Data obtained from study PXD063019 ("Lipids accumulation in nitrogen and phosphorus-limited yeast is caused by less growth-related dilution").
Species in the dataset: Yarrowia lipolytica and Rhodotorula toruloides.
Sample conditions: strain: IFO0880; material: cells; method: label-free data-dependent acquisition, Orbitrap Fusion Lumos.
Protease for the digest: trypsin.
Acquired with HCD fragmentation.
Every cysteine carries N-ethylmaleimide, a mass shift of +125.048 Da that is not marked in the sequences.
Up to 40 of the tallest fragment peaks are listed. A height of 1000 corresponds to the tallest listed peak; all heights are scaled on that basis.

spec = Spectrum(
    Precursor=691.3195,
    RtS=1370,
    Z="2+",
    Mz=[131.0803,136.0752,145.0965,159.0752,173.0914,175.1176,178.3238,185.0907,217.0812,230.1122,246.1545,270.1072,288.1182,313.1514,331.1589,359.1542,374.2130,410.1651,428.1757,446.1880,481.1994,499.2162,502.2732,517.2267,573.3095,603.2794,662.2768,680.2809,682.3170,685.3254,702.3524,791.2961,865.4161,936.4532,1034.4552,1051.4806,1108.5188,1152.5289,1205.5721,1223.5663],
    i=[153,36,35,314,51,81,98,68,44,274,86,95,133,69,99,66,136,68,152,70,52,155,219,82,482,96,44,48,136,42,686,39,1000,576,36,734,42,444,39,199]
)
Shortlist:
* SAATDAYEAQQAR | 0.99
Modified residues: none
Mass error: -1.8 ppm
Bond coverage: 11 of 12
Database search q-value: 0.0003
Precursor neutral mass: 1380.624 Da
Labelled peaks:
131.0803,a2
136.0752,imm Y
145.0965,int(AT-28)
159.0752,b2
173.0914,int(AT)
175.1176,y1
217.0812,int(TD)
230.1122,b3
246.1545,y2
270.1072,int(ATD-18)
288.1182,int(ATD)
313.1514,b4-18
331.1589,b4
359.1542,int(AATD)
374.2130,y3
428.1757,b5-18
446.1880,b5
499.2162,b6-18
502.2732,y4
517.2267,b6
573.3095,y5
603.2794,y11-18^2
662.2768,b7-18
680.2809,b7
682.3170,precursor-18^2
685.3254,y6-17
702.3524,y6
865.4161,y7
936.4532,y8
1034.4552,y9-17
1051.4806,y9
1152.5289,y10
1223.5663,y11